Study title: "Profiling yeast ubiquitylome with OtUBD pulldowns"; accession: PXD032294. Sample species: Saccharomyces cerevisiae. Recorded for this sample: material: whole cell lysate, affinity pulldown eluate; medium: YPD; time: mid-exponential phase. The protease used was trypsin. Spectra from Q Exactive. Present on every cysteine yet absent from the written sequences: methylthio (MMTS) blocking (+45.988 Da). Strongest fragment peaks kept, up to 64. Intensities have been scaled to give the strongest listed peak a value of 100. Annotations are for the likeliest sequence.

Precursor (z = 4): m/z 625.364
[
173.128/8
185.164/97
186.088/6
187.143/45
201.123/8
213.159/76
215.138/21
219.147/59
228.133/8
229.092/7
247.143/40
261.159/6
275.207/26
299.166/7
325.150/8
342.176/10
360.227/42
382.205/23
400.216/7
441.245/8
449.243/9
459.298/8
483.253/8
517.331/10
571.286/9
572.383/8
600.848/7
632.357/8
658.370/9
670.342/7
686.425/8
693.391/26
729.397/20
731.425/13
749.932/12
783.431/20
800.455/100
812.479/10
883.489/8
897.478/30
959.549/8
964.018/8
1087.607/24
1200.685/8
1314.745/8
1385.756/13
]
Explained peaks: y2 at 275.207; y4 at 517.331; y5 at 632.357; y6 at 731.425; y9 at 1087.607; y10 at 1200.685; y10^2 at 600.848; y11 at 1314.745; y12 at 1385.756; y12^2 at 693.391; y13^2 at 749.932; y17^2 at 964.018; b2 at 213.159; b3 at 360.227; b4 at 459.298; b5 at 572.383; b6 at 686.425; b7 at 800.455; b7-NH3 at 783.431; a2 at 185.164; VT-CO internal at 173.128; AN internal at 186.088; TL-CO internal at 187.143; VT internal at 201.123; TL internal at 215.138; FV-CO internal at 219.147; LN internal at 228.133; NN internal at 229.092; FV internal at 247.143; LF internal at 261.159; LNN internal at 342.176; TLAN internal at 400.216; VLNN internal at 441.245
Best candidate: VLFVLNNVTLANLNNKVDELKK - 0.99
PTMs: none | Molecular formula: C113H192N30O33 | Theoretical neutral mass: 2497.4268 Da | Matched intensity: 83% | Bond coverage: 15 of 21 | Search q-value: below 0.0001 | Protein: General negative regulator of transcription subunit 1 (CDC39, P25655) | Protein's organism: Saccharomyces cerevisiae